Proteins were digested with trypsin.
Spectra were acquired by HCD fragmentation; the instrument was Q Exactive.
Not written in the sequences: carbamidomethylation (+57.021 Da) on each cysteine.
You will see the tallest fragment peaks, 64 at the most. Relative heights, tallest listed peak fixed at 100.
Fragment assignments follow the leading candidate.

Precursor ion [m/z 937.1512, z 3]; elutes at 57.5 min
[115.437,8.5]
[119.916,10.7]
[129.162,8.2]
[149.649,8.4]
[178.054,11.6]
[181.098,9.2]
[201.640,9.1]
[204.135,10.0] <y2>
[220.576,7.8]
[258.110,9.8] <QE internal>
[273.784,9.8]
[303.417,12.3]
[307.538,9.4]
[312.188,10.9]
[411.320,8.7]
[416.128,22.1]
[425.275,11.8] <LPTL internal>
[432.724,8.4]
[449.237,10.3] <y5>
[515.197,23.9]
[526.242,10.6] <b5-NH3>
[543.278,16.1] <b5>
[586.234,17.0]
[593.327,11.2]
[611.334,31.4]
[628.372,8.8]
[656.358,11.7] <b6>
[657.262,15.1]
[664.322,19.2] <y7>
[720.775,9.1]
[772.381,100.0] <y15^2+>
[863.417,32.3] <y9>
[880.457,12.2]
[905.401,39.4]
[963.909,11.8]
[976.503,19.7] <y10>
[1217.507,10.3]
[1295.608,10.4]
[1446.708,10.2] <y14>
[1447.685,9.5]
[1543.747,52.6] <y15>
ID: IQETALPTLLADPPQNMIAQSQSGTGK
Reliability: strong
Molecular formula: C120H201N33O42S; Theoretical neutral mass: 2808.4328 Da; Error: -0.4 ppm; Explained intensity: 46%